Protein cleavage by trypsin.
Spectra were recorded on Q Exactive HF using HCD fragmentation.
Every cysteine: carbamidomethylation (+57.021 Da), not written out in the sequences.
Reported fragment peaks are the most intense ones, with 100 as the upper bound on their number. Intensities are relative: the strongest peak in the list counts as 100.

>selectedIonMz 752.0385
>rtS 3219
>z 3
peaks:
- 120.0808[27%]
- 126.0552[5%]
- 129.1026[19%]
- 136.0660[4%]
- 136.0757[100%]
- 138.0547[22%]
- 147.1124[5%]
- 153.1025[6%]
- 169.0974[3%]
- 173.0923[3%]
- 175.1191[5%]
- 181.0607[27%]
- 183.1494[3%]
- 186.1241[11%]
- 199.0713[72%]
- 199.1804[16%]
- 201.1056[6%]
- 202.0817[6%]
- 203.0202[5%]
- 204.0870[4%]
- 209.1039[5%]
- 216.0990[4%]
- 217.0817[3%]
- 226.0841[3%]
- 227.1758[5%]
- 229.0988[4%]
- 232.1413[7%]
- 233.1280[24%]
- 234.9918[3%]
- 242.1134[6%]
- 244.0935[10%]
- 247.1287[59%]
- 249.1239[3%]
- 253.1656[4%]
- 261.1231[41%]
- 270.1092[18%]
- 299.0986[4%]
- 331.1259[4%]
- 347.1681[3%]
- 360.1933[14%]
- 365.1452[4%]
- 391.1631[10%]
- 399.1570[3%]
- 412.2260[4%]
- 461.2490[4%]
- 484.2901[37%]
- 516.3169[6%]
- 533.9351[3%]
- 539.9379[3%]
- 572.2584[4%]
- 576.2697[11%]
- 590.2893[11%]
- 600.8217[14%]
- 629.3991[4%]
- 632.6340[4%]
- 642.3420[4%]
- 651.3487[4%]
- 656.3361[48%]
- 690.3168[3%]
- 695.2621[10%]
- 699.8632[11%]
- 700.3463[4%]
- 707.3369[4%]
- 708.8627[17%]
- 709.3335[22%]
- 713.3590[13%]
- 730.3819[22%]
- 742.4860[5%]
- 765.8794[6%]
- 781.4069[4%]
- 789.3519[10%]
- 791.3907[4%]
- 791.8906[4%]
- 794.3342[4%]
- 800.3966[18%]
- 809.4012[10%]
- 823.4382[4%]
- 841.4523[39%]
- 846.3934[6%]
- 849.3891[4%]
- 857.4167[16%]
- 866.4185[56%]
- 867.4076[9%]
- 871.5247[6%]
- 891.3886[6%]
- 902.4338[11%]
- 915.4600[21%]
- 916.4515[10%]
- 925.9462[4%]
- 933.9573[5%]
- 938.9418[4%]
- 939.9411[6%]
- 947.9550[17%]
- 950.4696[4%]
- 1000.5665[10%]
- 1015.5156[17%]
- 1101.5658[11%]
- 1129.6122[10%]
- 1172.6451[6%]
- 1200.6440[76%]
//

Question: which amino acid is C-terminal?
D, aspartate.

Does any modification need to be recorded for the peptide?
None.

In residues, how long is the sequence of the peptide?
It contains 20 residues.

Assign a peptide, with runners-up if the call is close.
1) LRVDGDGKPYVTDNSNYIID: 99%

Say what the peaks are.
Imm-Y at 136.0757, int. GK at 186.1241, int. TD-H2O at 199.0713, int. II-CO at 199.1804, int. NS at 202.0817, int. TD at 217.0817, int. II at 227.1758, int. PY-CO at 233.1280, y2+ at 247.1287, b2-NH3+ at 253.1656, int. PY at 261.1231, int. TDN at 331.1259, int. PYV at 360.1933, int. SNY at 365.1452, b8-H2O++ at 412.2260, b9-NH3++ at 461.2490, b4+ at 484.2901, int. PYVTD at 576.2697, b11++ at 600.8217, b12-H2O++ at 642.3420, b12++ at 651.3487, b6+ at 656.3361, b13-H2O++ at 699.8632, b13-NH3++ at 700.3463, y6-NH3+ at 707.3369, b13++ at 708.8627, b7+ at 713.3590, b14++ at 765.8794, y14-NH3++ at 791.3907, y14-NH3++ isotope at 791.8906, b15-H2O++ at 800.3966, b15++ at 809.4012, b8-H2O+ at 823.4382, b8+ at 841.4523, y15++ at 857.4167, b16++ at 866.4185, b17-H2O++ at 938.9418, b17++ at 947.9550, b10+ at 1101.5658, a11+ at 1172.6451, b11+ at 1200.6440

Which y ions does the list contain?
y2 and y15.

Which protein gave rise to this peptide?
Probable ribose-5-phosphate isomerase 3, chloroplastic (RPI3, Q9S726), residues 208 to 227; it is shared, with other genes numbering 1.

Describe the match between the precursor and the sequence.
A theoretical m/z of 752.0377 puts the error at +1.0 ppm.

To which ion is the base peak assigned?
The ion at m/z 136.0757 is Imm-Y, corresponding to the immonium ion of tyrosine.